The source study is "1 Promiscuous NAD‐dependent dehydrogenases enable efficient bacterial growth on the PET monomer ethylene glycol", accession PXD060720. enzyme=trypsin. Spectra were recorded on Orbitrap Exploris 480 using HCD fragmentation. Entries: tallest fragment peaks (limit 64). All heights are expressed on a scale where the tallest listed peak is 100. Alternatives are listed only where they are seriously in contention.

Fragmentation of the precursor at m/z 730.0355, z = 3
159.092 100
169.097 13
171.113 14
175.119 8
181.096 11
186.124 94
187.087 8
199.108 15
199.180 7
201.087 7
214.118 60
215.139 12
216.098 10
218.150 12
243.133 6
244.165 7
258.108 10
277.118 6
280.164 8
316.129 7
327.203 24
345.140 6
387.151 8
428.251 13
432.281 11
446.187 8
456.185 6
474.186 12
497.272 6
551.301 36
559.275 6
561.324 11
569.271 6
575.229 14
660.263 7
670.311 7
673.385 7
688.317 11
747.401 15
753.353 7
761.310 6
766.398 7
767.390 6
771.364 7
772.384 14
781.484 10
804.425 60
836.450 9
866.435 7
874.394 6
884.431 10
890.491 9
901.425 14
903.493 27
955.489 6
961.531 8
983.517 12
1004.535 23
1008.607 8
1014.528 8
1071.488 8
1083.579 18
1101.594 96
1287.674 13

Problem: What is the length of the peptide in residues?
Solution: It contains 19 residues.

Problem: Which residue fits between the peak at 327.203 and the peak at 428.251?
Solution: Subtraction gives 101.048, which matches the residue mass of threonine (T) (101.048).

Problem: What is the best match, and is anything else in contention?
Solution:
* NVITSQEEWPTVGWETIAK	secure, 99%

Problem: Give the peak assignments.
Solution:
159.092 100 imm. W
169.097 13 ?
171.113 14 int PT-28
175.119 8 ?
181.096 11 int PT-18
186.124 94 a(2)
187.087 8 ?
199.108 15 int PT
199.180 7 ?
201.087 7 ?
214.118 60 b(2)
215.139 12 int IT
216.098 10 int SQ
218.150 12 y(2)
243.133 6 ?
244.165 7 ?
258.108 10 int QE
277.118 6 ?
280.164 8 ?
316.129 7 int EW
327.203 24 b(3)
345.140 6 int SQE
387.151 8 int QEE
428.251 13 b(4)
432.281 11 y(4)
446.187 8 int TSQE
456.185 6 ?
474.186 12 int SQEE
497.272 6 b(5)-18
551.301 36 y(10)(2+)
559.275 6 ?
561.324 11 y(5)
569.271 6 ?
575.229 14 ?
660.263 7 ?
670.311 7 ?
673.385 7 ?
688.317 11 ?
747.401 15 y(6)
753.353 7 ?
761.310 6 ?
766.398 7 ?
767.390 6 ?
771.364 7 ?
772.384 14 b(7)
781.484 10 ?
804.425 60 y(7)
836.450 9 ?
866.435 7 ?
874.394 6 ?
884.431 10 ?
890.491 9 ?
901.425 14 b(8)
903.493 27 y(8)
955.489 6 ?
961.531 8 ?
983.517 12 ?
1004.535 23 y(9)
1008.607 8 ?
1014.528 8 ?
1071.488 8 ?
1083.579 18 y(10)-18
1101.594 96 y(10)
1287.674 13 y(11)